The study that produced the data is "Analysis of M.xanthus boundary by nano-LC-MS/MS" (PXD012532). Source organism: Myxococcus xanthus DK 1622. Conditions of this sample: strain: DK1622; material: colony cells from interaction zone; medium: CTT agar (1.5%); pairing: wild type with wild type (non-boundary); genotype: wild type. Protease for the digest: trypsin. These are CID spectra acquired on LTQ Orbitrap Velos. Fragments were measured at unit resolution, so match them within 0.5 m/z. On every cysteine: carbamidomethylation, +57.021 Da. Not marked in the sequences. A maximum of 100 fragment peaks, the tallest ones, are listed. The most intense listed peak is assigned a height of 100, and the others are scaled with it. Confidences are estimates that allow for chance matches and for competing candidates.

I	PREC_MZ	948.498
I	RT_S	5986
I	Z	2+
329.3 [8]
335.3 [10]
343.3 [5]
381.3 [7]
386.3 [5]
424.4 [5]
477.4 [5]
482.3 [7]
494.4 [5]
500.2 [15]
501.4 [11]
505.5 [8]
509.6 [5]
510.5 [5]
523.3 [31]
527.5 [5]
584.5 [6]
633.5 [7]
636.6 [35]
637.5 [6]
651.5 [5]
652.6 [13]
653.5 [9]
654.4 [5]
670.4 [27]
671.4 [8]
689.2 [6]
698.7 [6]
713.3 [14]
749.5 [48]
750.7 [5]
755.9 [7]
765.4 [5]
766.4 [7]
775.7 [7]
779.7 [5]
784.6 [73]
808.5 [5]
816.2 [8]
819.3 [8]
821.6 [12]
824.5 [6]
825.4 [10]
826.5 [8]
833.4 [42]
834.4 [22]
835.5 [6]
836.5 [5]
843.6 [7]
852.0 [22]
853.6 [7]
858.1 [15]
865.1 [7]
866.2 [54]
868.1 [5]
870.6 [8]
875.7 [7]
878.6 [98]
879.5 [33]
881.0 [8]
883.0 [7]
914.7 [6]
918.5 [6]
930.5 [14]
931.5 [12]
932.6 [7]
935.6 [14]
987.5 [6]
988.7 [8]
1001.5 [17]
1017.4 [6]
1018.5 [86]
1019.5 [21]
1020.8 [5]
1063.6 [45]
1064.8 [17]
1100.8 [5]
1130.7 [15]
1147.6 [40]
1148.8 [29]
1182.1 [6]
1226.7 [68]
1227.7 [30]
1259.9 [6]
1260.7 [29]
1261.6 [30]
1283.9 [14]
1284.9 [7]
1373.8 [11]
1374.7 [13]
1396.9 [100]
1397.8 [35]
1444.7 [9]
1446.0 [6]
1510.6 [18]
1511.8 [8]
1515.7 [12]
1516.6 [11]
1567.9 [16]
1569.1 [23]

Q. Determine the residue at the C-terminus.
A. Residue: phenylalanine (F).

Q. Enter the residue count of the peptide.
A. The peptide has 18 residues.

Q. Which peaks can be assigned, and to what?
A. y2 = 329.3; b4 = 381.3; y3 = 386.3; a5 = 424.4; y4-H2O = 482.3; y4 = 500.2; b6-H2O = 505.5; b6 = 523.3; b7 = 636.6; b7 13C = 637.5; y6 = 670.4; y6 13C = 671.4; b8 = 749.5; b8 13C = 750.7; y7 = 833.4; y7 13C = 834.4; b9 = 878.6; b9 13C = 879.5; b10 = 935.6; y9-NH3 = 1001.5; y9 = 1018.5; y9 13C = 1019.5; b11 = 1063.6; b11 13C = 1064.8; y10 = 1147.6; y10 13C = 1148.8; b12 = 1226.7; b12 13C = 1227.7; y11 = 1260.7; y12 = 1373.8; b14 = 1396.9; b14 13C = 1397.8; y13 = 1444.7; y14 = 1515.7; y14 13C = 1516.6; b16 = 1567.9

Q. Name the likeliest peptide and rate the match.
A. VLPAAALLEGQYGINGYF
Assignment confidence: 99%

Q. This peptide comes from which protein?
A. Malate dehydrogenase (mdh, Q6ZZC6), residues 253 to 270.